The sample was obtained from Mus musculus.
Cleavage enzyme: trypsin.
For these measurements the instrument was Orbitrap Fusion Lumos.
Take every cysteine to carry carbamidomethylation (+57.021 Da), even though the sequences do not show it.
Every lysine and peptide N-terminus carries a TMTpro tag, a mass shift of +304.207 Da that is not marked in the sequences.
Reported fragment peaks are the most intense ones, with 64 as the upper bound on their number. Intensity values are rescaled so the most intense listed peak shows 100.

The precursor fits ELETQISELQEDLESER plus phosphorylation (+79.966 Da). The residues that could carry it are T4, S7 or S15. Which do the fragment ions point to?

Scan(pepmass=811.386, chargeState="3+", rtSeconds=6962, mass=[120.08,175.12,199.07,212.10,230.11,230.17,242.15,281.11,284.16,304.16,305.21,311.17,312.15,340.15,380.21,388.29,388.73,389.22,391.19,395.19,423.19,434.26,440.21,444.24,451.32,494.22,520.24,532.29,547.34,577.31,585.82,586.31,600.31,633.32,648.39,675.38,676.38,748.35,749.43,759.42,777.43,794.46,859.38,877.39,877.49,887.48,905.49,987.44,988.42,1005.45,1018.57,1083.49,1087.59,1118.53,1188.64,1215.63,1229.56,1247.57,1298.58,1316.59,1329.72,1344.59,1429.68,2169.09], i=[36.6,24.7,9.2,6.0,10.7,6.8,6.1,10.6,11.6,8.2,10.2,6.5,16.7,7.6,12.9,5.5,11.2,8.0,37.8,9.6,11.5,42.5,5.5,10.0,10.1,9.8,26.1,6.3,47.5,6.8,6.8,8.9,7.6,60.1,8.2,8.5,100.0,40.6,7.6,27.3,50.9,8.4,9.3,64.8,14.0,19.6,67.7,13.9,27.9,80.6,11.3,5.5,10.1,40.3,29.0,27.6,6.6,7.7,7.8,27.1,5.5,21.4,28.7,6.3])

The modified residue is S7: ELETQIS(ph)ELQEDLESER. Putting the modification on S7 matches b4+ at 777.43, b5+ at 905.49 and b6+ at 1018.57; putting it on T4 does not. S7 fits y5+ at 633.32, y7+ at 877.39 and y8+ at 1005.45; the alternative, S15, fails to.

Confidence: very high
Peaks accounted for:
676.38	b3+
1005.45	y8+
905.49	b5+
877.39	y7+
633.32	y5+
777.43	b4+
547.34	b2+
434.26	b1+
748.35	y6+
1118.53	y9+
391.19	y3+
1429.68	y12-H3PO4+
988.42	y8-NH3+
759.42	b4-H2O+
1316.59	y11-H3PO4+
520.24	y4+
175.12	y1+
887.48	b5-H2O+
877.49	a5+
987.44	y8-H2O+
1018.57	b6+
230.11	int TQ
305.21	whole tag
1087.59	b7-H3PO4+
494.22	y8-H2O++
859.38	y7-H2O+
304.16	y2+
648.39	a3+
1247.57	y10+
749.43	a4+
1229.56	y10-H2O+
242.15	int QI
212.10	int TQ-H2O
1329.72	b9-H3PO4+